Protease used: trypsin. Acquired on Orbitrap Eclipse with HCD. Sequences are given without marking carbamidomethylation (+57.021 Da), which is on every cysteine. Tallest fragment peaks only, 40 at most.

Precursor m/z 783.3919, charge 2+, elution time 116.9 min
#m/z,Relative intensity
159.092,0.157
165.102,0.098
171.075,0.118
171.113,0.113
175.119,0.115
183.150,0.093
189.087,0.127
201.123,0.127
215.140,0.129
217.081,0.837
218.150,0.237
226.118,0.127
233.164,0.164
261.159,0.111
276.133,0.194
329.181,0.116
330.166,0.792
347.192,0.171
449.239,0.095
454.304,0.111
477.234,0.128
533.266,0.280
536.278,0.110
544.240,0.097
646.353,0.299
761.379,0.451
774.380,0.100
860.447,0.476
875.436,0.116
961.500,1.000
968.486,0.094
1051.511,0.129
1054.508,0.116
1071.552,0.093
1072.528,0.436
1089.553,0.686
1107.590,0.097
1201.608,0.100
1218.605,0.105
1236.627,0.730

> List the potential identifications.
TDIFQTVDLWEAK
How sure: confident, 99%
Other candidates: -

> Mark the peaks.
ion	m/z
y2	218.150
y3	347.192
y4	533.266
y5	646.353
y6	761.379
y7	860.447
y8	961.500
y9	1089.553
y10	1236.627
b2	217.081
b3	330.166
b4	477.234
y2-NH3	201.123
y3-H2O	329.181
y9-H2O	1071.552
y9-NH3	1072.528
y9-H2O++	536.278
y10-H2O	1218.605
a2	189.087
a4	449.239
precursor-H2O++	774.380
int(IF-CO)	233.164
int(IF)	261.159
int(FQ)	276.133
int(DLWE)	544.240
Imm-W	159.092

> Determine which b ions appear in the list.
b2, b3 and b4.

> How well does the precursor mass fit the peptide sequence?
Theoretical m/z 783.3959; mass error -5.2 ppm.

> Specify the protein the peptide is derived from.
Transgelin (Tagln2, G3H7Z2), residues 108 to 120.